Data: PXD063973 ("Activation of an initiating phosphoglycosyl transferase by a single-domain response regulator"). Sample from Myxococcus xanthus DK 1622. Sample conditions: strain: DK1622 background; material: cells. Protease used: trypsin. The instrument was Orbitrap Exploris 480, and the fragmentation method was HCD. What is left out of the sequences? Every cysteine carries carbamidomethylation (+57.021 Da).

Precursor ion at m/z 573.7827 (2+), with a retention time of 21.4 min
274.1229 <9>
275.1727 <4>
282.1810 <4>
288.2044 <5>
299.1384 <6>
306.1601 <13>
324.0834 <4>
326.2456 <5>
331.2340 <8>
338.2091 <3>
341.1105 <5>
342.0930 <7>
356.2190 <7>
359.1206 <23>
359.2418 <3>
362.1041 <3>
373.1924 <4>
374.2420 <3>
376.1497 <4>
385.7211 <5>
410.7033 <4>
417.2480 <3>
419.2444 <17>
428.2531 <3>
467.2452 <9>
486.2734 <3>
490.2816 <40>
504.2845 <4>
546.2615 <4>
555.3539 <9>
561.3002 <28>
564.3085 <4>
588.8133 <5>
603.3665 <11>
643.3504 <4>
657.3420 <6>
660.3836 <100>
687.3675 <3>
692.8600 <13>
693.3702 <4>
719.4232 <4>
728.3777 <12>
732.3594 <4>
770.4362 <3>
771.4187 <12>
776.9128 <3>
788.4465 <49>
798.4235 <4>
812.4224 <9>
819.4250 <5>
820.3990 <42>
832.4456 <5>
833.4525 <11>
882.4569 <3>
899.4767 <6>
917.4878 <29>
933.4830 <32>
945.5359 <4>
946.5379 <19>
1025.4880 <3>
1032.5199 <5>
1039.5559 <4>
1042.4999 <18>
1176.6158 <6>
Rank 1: NDEQGLALMR (confident, 99%)
Mods: none; Calculated mass: 1145.5499 Da; Precursor mass error: +0.8 ppm; Cleavages seen: 8 of 9; Protein match: Large ribosomal subunit protein uL5 (rplE, Q1D763); Protein's organism: Myxococcus xanthus; Observed mass: 1145.551 Da; Termini: one end was not made by the enzyme; Order not fixed by the main ion series: M9-R10
Assigned peaks: y2 306.16, b3-18 341.11, b3-17 342.09, b3 359.12, y3 419.24, y4 490.28, y5 603.37, y6 660.38, y7-17 771.42, y7 788.45, y8-18 899.48, y8 917.49, y9 1032.52